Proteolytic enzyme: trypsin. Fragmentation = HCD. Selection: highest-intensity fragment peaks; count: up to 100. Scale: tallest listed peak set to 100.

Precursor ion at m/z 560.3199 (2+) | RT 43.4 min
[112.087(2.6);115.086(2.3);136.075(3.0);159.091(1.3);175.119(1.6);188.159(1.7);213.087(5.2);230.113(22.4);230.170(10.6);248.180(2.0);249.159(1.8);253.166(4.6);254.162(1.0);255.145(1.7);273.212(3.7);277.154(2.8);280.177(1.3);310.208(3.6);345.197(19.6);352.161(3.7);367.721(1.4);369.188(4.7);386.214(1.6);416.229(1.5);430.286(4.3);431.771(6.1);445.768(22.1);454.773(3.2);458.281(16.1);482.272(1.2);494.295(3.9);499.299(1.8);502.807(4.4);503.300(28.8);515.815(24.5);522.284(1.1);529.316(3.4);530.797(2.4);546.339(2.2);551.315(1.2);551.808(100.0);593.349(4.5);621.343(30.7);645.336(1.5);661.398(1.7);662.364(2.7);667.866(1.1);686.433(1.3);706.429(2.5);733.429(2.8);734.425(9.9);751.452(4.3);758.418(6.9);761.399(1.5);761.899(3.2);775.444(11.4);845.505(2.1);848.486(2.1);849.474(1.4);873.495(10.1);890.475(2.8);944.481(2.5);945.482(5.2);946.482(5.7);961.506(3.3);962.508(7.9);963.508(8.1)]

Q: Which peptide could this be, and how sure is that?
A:
- [+229.1629]-DLYIRPN (99%)

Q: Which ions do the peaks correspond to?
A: 112.09 (immonium R-NH3), 136.08 (immonium Y), 213.09 (y2-NH3), 230.11 (y2), 230.17 (cleaved tag), 249.16 (internal LY-CO), 254.16 (internal RP), 277.15 (internal LY), 345.20 (b1), 369.19 (y3-NH3), 386.21 (y3), 430.29 (a2), 445.77 (b5++), 458.28 (b2), 482.27 (y4-NH3), 494.30 (b6++), 499.30 (y4), 546.34 (internal LYIR), 551.32 (precursor-H2O++), 551.81 (precursor-NH3++), 593.35 (a3), 621.34 (b3), 645.34 (y5-NH3), 662.36 (y5), 706.43 (a4), 734.43 (b4), 758.42 (y6-NH3), 775.44 (y6), 873.50 (b5-NH3)

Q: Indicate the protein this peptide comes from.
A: FACT complex subunit SPT16 (SUPT16H, Q9Y5B9, Homo sapiens), residues 664 to 670 (not unique: other genes encoding it, 2).

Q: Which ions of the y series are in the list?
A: y2, y3, y4, y5 and y6.

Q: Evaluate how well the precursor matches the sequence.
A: The m/z should be 560.3216 in theory, so the error is -3.1 ppm.

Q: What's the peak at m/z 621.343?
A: m/z 621.343, ion b3, the first 3 residues (DLY), charge 1+.